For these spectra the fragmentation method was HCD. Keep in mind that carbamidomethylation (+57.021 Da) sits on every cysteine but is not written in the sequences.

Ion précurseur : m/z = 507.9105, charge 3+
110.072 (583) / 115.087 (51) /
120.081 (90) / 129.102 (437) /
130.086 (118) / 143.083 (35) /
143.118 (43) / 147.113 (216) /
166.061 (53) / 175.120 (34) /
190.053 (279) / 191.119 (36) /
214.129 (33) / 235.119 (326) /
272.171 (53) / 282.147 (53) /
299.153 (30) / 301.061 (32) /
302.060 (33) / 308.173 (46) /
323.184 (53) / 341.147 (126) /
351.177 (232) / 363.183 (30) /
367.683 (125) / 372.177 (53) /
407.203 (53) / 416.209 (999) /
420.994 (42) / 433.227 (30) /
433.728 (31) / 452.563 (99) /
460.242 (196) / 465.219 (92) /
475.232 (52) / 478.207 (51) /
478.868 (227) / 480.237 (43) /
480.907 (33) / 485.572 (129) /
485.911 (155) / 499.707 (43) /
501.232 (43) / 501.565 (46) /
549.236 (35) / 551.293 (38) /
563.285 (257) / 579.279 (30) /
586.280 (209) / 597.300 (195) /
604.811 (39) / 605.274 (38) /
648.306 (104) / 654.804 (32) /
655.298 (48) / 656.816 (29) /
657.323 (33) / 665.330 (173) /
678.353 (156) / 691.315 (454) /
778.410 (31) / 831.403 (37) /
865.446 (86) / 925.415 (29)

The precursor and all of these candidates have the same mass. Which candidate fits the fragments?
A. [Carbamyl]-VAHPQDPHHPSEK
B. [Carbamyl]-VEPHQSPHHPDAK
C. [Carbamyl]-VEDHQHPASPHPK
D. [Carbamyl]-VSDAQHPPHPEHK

[Carbamyl]-VAHPQDPHHPSEK, option A. The b and y ions that match come to 14 for A, 2 for B, 3 for C and 3 for D.

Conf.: almost certain
Peaks accounted for: immonium H = 110.072, a1 = 115.087, y1-H2O = 129.102, y1-NH3 = 130.086, b1 = 143.083, y1 = 147.113, int(HP) = 235.119, y5++ = 299.153, a3 = 323.184, int(PQD) = 341.147, b3 = 351.177, y3 = 363.183, y6++ = 367.683, int(PHH) = 372.177, y7-H2O++ = 407.203, y7++ = 416.209, y4 = 460.242, int(HPQD) = 478.207, y5-H2O = 579.279, y10++ = 586.280, y5 = 597.300, y11++ = 654.804, b6 = 691.315, y7 = 831.403, b8 = 925.415